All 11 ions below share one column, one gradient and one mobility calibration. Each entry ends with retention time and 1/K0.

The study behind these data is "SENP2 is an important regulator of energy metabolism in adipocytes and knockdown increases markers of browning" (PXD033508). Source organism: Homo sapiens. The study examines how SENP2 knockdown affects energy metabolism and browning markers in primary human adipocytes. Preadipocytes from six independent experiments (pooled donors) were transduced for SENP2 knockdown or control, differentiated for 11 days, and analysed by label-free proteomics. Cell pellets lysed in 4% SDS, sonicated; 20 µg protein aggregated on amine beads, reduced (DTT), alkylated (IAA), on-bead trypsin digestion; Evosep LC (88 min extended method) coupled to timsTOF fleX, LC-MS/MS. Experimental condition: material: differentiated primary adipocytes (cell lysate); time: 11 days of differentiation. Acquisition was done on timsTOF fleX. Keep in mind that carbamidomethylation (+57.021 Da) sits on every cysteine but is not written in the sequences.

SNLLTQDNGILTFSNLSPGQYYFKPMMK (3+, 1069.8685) RT 74.6 min; 1/K0 = 1.065
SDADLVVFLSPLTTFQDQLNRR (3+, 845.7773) RT 79.7 min; 1/K0 = 0.934
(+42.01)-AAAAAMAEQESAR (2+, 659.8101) RT 30.2 min; 1/K0 = 0.962
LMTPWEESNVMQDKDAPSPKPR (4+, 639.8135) RT 32.5 min; 1/K0 = 0.894
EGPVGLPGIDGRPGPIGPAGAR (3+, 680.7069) RT 37.1 min; 1/K0 = 0.817
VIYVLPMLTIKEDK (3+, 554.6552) RT 59.5 min; 1/K0 = 0.861
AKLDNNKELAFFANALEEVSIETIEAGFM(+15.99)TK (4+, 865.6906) RT 80.4 min; 1/K0 = 1.048
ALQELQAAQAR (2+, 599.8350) RT 13.0 min; 1/K0 = 0.891
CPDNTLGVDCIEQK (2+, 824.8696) RT 23.3 min; 1/K0 = 1.017
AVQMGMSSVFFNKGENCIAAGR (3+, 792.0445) RT 45.8 min; 1/K0 = 0.989
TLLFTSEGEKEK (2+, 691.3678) RT 18.7 min; 1/K0 = 0.992